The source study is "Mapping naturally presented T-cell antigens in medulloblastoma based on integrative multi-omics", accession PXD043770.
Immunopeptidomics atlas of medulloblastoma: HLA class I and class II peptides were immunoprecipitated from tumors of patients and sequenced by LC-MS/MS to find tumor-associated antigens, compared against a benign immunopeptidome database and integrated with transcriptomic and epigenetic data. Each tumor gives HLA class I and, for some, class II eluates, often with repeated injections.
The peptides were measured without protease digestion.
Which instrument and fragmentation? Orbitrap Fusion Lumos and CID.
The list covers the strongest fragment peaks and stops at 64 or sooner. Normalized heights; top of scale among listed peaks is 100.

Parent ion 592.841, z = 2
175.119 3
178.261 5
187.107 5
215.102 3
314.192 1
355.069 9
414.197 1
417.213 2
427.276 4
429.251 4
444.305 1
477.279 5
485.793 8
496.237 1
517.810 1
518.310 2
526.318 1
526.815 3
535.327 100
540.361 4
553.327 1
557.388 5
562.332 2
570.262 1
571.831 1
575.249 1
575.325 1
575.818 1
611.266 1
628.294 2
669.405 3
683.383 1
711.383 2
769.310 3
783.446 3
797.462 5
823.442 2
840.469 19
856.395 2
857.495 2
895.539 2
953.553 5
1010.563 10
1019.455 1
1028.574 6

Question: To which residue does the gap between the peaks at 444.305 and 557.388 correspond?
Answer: The interval measures 113.083 and matches leucine or isoleucine (L/I), residue mass 113.084.

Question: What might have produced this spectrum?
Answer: DVIGNEILRR
Reliability: secure
Alternatives: none found

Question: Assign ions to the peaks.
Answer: 535.327 [y9(2+)] | 840.469 [y7-NH3] | 1010.563 [b9] | 485.793 [y8(2+)] | 557.388 [y4] | 187.107 [a2] | 477.279 [y8-NH3(2+)] | 953.553 [y8-NH3] | 429.251 [y7(2+)] | 427.276 [y3-NH3] | 540.361 [y4-NH3] | 526.815 [y9-NH3(2+)] | 783.446 [y6-NH3] | 175.119 [y1] | 669.405 [y5-NH3] | 215.102 [b2] | 628.294 [b6] | 857.495 [y7] | 314.192 [y2-NH3] | 444.305 [y3] | 526.318 [y9-H2O(2+)] | 414.197 [internal IGNE] | 611.266 [b6-NH3]

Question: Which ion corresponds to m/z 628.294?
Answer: That peak, m/z 628.294, is b6: the first 6 residues (DVIGNE), charge 1+.

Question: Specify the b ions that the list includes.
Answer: b2, b6 and b9.

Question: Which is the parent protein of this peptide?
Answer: CAP-Gly domain-containing linker protein 3 (CLIP3, Q96DZ5), residues 97 to 106.

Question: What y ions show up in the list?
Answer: y1, y3, y4, y7, y8 and y9.